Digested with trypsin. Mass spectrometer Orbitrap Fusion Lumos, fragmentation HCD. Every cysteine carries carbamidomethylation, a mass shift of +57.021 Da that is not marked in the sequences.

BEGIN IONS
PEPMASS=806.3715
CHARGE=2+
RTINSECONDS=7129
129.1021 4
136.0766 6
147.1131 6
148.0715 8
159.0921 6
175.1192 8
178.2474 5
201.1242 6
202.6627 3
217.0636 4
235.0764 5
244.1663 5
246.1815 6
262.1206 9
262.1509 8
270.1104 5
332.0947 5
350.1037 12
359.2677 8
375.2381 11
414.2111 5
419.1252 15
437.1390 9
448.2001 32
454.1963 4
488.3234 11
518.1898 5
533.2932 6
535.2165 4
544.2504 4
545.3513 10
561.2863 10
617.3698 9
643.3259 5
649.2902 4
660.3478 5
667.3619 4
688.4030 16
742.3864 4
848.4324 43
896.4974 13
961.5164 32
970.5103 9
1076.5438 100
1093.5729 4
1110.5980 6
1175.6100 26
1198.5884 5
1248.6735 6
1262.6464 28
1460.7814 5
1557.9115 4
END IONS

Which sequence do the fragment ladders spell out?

For the precursor at m/z 806.3715 in charge state 2+, the neutral mass is 1610.728 Da.

We read the y series from the C-terminus, starting from water plus a proton (19.018):
y1 175.1192: +156.1014 = R
y2 262.1509: +87.0317 = S
y3 375.2381: +113.0872 = L/I
y4 488.3234: +113.0853 = L/I
y5 617.3698: +129.0464 = E
y6 688.4030: +71.0332 = A
y7 848.4324: +160.0294 = C(+57.02)
y8 961.5164: +113.0840 = L/I
y9 1076.5438: +115.0274 = D
y10 1175.6100: +99.0662 = V
y11 1262.6464: +87.0364 = S
The whole peptide (MH+) lies 349.09 above the last y ion, matching a gap, not read here

b ladder from the N-terminus, baseline proton = 1.007:
b? 350.1037: +349.0964 = a gap, not read here
b? 437.1390: +87.0353 = S

Result: <349.0964>SVDLCAELLSR, incomplete where a mass is shown. Read L as L or I.

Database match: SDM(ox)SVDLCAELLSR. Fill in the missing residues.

- SDM(ox): calculated 349.094, observed 349.0964
Total: 1610.728 Da calculated, 1610.728 Da from the precursor.

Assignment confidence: 99%
Annotated peaks: 175.1192 = y1 | 201.1242 = internal-LS | 217.0636 = internal-M(ox)S-H2O | 235.0764 = internal-M(ox)S | 262.1509 = y2 | 332.0947 = b3-H2O | 350.1037 = b3 | 375.2381 = y3 | 419.1252 = b4-H2O | 437.1390 = b4 | 488.3234 = y4 | 518.1898 = b5-H2O | 617.3698 = y5 | 688.4030 = y6 | 848.4324 = y7 | 961.5164 = y8 | 1076.5438 = y9 | 1175.6100 = y10 | 1262.6464 = y11